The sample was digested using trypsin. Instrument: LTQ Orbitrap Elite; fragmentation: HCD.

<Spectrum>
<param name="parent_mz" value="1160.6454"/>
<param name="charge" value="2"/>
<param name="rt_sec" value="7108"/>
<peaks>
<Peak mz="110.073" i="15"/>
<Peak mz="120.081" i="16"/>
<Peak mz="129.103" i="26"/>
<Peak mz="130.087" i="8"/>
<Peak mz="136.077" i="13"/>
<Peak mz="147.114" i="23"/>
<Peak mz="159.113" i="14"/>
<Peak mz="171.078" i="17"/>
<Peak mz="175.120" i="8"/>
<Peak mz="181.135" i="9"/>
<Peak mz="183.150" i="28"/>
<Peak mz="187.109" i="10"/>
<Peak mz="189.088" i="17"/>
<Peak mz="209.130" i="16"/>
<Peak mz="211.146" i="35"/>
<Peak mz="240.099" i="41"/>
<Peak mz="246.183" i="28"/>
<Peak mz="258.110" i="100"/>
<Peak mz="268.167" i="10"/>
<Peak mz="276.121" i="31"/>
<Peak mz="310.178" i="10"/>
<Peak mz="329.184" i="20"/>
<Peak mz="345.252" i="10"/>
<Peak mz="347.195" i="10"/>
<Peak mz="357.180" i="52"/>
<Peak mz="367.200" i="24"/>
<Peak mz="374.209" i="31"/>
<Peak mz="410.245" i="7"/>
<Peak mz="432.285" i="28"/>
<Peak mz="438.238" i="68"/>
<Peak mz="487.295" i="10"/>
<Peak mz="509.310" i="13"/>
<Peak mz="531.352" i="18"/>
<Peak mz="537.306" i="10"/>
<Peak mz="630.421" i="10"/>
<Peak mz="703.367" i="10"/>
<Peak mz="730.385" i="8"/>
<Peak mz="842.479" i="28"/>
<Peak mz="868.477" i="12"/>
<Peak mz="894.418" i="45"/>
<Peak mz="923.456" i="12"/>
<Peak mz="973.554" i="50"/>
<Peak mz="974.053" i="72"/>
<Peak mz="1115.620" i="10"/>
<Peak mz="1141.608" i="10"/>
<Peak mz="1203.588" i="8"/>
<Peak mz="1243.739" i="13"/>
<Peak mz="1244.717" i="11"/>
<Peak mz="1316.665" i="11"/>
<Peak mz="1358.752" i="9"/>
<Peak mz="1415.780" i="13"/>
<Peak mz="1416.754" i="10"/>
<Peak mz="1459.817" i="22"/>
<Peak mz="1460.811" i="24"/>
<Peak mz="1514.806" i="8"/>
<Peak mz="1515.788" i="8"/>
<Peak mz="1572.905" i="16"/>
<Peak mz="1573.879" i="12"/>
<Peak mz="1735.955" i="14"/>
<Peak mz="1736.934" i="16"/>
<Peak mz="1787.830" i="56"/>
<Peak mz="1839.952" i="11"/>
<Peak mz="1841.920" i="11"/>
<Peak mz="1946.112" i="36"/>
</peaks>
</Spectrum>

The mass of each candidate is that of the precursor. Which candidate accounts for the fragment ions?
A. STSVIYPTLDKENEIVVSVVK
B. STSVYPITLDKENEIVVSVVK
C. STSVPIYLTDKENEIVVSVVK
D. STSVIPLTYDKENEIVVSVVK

Choice C (STSVPIYLTDKENEIVVSVVK). Tally of matched b and y ions: 14 for A, 14 for B, 17 for C and 15 for D.

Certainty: very strong
What each peak is: y1-18 at 129.103 | y1-17 at 130.087 | imm Y at 136.077 | y1 at 147.114 | int SV-28 at 159.113 | b2-18 at 171.078 | int PI-28 at 183.150 | int SV at 187.109 | b2 at 189.088 | int PI at 211.146 | y2 at 246.183 | b3-18 at 258.110 | b3 at 276.121 | y3 at 345.252 | b4-18 at 357.180 | int PIY at 374.209 | y4 at 432.285 | int PIYL at 487.295 | y5 at 531.352 | y6 at 630.421 | int PIYLTD at 703.367 | b7-18 at 730.385 | y15^2 at 868.477 | y17^2 at 973.554 | y17^2 M+1 at 974.053 | y10 at 1115.620 | y11 at 1243.739 | b12-18 at 1316.665 | y12 at 1358.752 | y13 at 1459.817 | y13 M+1 at 1460.811 | y14 at 1572.905 | y15 at 1735.955 | y17 at 1946.112